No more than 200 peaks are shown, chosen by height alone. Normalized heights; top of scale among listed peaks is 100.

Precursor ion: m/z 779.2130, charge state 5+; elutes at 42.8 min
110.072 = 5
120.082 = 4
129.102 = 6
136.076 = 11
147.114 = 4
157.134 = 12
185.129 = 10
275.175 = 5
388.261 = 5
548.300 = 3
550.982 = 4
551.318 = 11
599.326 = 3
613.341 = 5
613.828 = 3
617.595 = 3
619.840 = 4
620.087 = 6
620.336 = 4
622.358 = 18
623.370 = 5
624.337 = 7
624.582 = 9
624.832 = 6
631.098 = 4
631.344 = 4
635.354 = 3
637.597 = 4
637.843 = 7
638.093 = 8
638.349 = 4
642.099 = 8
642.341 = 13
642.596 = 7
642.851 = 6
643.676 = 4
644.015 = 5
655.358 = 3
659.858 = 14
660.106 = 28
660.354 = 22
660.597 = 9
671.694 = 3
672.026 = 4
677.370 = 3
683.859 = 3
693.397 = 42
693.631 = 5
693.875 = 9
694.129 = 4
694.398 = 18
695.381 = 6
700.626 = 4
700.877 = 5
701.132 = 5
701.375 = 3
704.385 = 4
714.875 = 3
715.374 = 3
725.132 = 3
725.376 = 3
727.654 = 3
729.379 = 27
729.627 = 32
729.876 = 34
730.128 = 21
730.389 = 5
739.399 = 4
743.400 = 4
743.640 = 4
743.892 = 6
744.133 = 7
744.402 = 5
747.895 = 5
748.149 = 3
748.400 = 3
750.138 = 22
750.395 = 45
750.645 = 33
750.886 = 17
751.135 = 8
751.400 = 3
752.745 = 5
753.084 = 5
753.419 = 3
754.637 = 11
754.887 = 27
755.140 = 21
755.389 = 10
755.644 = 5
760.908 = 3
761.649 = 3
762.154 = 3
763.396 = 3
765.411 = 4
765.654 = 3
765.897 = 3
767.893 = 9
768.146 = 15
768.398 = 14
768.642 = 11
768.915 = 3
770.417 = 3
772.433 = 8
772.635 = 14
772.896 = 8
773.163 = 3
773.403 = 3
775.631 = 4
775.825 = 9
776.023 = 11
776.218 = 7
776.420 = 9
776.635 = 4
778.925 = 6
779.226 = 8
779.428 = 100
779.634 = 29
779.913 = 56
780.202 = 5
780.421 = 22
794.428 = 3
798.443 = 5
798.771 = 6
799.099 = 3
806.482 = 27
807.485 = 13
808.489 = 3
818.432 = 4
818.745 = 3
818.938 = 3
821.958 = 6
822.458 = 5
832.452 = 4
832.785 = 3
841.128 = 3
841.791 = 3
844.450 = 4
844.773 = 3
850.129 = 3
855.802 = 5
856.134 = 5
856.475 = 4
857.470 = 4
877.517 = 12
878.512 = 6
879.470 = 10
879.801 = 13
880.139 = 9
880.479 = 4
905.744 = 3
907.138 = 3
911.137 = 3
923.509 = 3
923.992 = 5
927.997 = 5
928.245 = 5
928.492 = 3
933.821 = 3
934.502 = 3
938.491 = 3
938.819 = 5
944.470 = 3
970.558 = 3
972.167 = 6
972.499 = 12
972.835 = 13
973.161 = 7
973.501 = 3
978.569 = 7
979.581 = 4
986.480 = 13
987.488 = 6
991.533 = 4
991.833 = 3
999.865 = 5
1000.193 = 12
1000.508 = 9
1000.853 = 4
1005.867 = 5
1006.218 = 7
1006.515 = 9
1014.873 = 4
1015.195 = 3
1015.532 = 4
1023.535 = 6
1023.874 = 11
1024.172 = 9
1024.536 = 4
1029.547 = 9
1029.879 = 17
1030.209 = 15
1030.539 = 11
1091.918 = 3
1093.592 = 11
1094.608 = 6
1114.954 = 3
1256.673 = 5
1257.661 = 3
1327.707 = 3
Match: ALAEGKVSDDLRLELAREAFAHTAAYDTAIAAYLQK
Probability: 0.90
Other candidates: none found
Mods: none
Molecular formula: C173H275N47O55
Mass error: +3.1 ppm
Matched intensity: 24%
Backbone bonds with an ion: 17 of 35
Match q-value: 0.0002
Observed mass: 3891.029 Da
Order not shown by the fragments: A1-L2, A3-D10, L11-R17, E18-A21, T23-A24
Fragment matches: 750.395 (y14^2+), 693.397 (y6), 806.482 (y7), 622.358 (y5), 879.801 (b25^3+ M+1), 972.835 (b27^3+ M+2), 807.485 (y7 M+1), 986.480 (b10), 877.517 (y8), 157.134 (a2), 972.499 (b27^3+ M+1), 1093.592 (y10), 551.318 (y4), 136.076 (imm(Y)), 879.470 (b25^3+), 185.129 (b2), 880.139 (b25^3+ M+2), 978.569 (y9), 973.161 (b27^3+ M+3), 129.102 (y1-18), 972.167 (b27^3+), 987.488 (b10 M+1), 855.802 (b24^3+), 856.134 (b24^3+ M+1), 1256.673 (y11), 388.261 (y3), 753.084 (b21^3+ M+1), 613.341 (b17^3+), 752.745 (b21^3+), 110.072 (imm(H)), 275.175 (y2), 880.479 (b25^3+ M+3), 832.452 (b16-18^2+), 856.475 (b24^3+ M+2), 147.114 (y1), 120.082 (imm(F)), 739.399 (b8-17), 753.419 (b21^3+ M+2), 933.821 (b26^3+), 655.358 (y12-18^2+), 808.489 (y7 M+2), 1327.707 (y12)

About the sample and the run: organism=Desulfofundulus sp. TPOSR. The sample: strain: TPOSR (DSM 110707); genome: GCF_011393055.1; material: cells; treatment: lactate (20 mM) as electron donor; time: mid-exponential phase. Digestion protease: trypsin. Instrument and fragmentation method: Orbitrap Exploris 480, HCD.